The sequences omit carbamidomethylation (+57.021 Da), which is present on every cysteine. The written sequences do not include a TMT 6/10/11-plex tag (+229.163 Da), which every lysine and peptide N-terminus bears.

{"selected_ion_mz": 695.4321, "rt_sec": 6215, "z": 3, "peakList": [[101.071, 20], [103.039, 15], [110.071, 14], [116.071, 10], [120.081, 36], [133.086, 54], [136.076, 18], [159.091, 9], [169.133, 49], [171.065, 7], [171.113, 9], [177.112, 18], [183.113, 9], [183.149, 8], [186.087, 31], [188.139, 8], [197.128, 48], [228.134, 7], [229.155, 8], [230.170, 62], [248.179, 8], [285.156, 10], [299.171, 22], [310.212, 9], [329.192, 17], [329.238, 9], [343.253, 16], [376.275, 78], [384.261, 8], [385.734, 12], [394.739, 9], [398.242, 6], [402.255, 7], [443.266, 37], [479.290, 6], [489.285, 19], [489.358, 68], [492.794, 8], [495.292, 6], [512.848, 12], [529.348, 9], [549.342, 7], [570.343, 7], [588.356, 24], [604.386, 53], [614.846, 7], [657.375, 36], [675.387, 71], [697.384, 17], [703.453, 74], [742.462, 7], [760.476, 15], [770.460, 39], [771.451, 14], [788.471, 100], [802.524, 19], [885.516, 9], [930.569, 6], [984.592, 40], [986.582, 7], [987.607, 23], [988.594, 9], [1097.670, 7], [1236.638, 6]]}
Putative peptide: TASVSLPVIGQVVDLK
Probability correct: 0.99
Modifications: only the fixed ones
Elemental formula: C89[13C]8H168N20[15N]2O27
Calculated mass: 2083.2658 Da
Mass error: +4.1 ppm
Intensity explained: 69%
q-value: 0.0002
Neutral mass: 2083.274 Da
Residues whose order the peaks leave open: T1-A2, G10-Q11
Peaks accounted for:
* 101.071 = imm Q
* 169.133 = int PV-CO
* 171.113 = int IG
* 186.087 = int GQ
* 197.128 = int PV
* 228.134 = int QV
* 230.170 = whole tag
* 285.156 = int GQV
* 299.171 = int IGQ
* 310.212 = int LPV
* 376.275 = y1
* 398.242 = int VIGQ
* 402.255 = b2
* 489.285 = b3
* 489.358 = y2
* 495.292 = int PVIGQ
* 570.343 = b4-H2O
* 588.356 = b4
* 604.386 = y3
* 657.375 = b5-H2O
* 675.387 = b5
* 703.453 = y4
* 760.476 = a6
* 770.460 = b6-H2O
* 788.471 = b6
* 802.524 = y5
* 885.516 = b7
* 984.592 = b8
* 987.607 = y7
* 1097.670 = b9

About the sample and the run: Sample from Equus caballus. Recorded for this sample: material: saliva; mixed conditions: acute abdominal disease and healthy horses with pooled internal standard. Enzyme: trypsin. Note that the instrument was Q Exactive Plus.